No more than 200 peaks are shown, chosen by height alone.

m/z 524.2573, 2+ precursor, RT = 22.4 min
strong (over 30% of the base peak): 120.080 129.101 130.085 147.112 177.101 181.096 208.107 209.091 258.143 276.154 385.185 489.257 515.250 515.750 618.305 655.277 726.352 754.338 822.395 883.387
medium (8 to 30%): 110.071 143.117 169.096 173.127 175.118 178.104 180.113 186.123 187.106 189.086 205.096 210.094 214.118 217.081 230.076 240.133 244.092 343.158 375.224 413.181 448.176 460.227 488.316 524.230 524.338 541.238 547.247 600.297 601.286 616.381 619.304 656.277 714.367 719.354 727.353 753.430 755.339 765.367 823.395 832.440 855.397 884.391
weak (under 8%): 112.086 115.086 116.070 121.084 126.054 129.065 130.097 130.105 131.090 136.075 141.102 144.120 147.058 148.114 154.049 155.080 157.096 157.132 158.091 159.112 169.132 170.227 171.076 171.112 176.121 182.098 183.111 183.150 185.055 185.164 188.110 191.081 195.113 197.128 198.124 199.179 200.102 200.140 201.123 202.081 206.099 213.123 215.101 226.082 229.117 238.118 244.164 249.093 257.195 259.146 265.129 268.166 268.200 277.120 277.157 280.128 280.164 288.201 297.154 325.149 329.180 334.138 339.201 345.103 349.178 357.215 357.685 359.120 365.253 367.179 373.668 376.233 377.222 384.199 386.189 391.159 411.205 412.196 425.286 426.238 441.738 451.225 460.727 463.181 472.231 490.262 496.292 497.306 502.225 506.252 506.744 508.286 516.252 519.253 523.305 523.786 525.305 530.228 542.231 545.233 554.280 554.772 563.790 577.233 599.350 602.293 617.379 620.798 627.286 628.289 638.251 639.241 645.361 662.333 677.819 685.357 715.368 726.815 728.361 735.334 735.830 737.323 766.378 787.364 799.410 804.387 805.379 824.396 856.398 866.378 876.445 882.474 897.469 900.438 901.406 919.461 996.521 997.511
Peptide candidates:
* QPGFENVEK: 99%
Formula: C46H70N12O16
Monoisotopic mass: 1046.5033 Da
Matched intensity: 63%
Backbone bonds with an ion: 8 of 8
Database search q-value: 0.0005
Order not shown by the fragments: none
Annotation:
120.08,imm. F
121.08,imm. F M+1
129.10,y1-H2O
130.09,y1-NH3
130.11,y1-H2O M+1
131.09,y1-NH3 M+1
147.11,y1
148.11,y1 M+1
155.08,internal-PG
177.10,internal-GF-CO
178.10,internal-GF-CO M+1
186.12,internal-NV-CO
198.12,a2
201.12,internal-VE-CO
205.10,internal-GF
206.10,internal-GF M+1
208.11,b2-H2O
209.09,b2-NH3
210.09,b2-NH3 M+1
214.12,internal-NV
226.08,internal-EN-H2O
229.12,internal-VE
244.09,internal-EN
258.14,y2-H2O
259.15,y2-H2O M+1
265.13,b3-H2O
276.15,y2
277.16,y2 M+1
325.15,internal-ENV-H2O
334.14,internal-GFE
343.16,internal-ENV
357.22,y3-H2O
375.22,y3
391.16,internal-FEN
412.20,b4-H2O
413.18,b4-NH3
451.23,y8-H2O^2
460.23,y8^2
460.73,y8^2 M+1
472.23,y4-NH3
489.26,y4
490.26,y4 M+1
515.25,prec-H2O^2
515.75,prec-H2O^2 M+1
516.25,prec-H2O^2 M+2
541.24,b5-H2O
542.23,b5-NH3
545.23,internal-PGFEN
600.30,y5-H2O
601.29,y5-NH3
602.29,y5-NH3 M+1
618.31,y5
619.30,y5 M+1
655.28,b6-H2O
656.28,b6-H2O M+1
754.34,b7-H2O
755.34,b7-H2O M+1
765.37,y6
804.39,y7-H2O
805.38,y7-NH3
822.40,y7
823.40,y7 M+1
824.40,y7 M+2
883.39,b8-H2O
884.39,b8-H2O M+1
901.41,b8
919.46,y8
Probable second peptide in the scan: VDNDENEHQLSLR (3+, m/z 523.58): y1 175.12, b2 215.10, y2 288.20, y4 488.32, y6 753.43, y7 882.47, y8 996.52

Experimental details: Digested with trypsin. Spectra from Orbitrap Exploris 480, fragmentation method HCD.